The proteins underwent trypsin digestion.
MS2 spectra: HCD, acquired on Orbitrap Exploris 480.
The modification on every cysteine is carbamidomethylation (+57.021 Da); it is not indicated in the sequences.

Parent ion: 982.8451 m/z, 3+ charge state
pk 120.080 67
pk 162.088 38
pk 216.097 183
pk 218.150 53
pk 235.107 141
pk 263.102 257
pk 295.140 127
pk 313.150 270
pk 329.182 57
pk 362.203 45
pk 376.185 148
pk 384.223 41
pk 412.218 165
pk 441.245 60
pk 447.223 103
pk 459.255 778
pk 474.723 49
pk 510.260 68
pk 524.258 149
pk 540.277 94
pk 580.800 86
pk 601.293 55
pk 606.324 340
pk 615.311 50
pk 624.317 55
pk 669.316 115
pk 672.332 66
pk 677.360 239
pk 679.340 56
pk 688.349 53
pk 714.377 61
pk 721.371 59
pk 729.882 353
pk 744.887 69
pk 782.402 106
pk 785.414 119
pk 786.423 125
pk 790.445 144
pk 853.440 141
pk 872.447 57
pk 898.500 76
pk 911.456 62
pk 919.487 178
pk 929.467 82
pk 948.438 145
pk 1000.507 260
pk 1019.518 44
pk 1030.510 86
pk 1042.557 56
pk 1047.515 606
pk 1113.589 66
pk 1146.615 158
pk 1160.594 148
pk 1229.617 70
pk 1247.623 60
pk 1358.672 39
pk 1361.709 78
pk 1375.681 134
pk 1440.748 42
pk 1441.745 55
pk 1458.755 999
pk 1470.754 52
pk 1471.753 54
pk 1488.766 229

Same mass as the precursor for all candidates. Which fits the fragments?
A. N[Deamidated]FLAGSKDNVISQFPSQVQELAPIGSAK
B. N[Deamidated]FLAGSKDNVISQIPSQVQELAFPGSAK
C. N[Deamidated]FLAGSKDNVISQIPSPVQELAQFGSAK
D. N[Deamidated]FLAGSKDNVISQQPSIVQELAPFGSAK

Candidate B, N[Deamidated]FLAGSKDNVISQIPSQVQELAFPGSAK.

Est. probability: 95%
Identified fragments: 218.150 (y2), 362.203 (y4), 459.255 (y5), 606.324 (y6), 677.360 (y7), 790.445 (y8), 919.487 (y9), 1146.615 (y11), 1361.709 (y13), 1458.755 (y14), 729.882 (y14++), 786.423 (y15++), 263.102 (b2), 376.185 (b3), 447.223 (b4), 948.438 (b9), 474.723 (b9++), 1047.515 (b10), 524.258 (b10++), 1160.594 (b11), 580.800 (b11++), 1247.623 (b12), 624.317 (b12++), 1375.681 (b13), 688.349 (b13++), 1488.766 (b14), 744.887 (b14++), 441.245 (y5-H2O), 1030.510 (y10-NH3), 1440.748 (y14-H2O), 721.371 (y14-NH3++), 1229.617 (b12-H2O), 615.311 (b12-H2O++), 679.340 (b13-H2O++), 1470.754 (b14-H2O), 1471.753 (b14-NH3), 235.107 (a2), 1019.518 (a10), 216.097 (int(SQ)), 295.140 (int(PSQ-H2O)), 313.150 (int(PSQ)), 329.182 (int(ISQ)), 412.218 (int(PSQV)), 540.277 (int(PSQVQ)), 669.316 (int(PSQVQE)), 120.080 (immonium F), 1441.745 (y14-H2O M+1)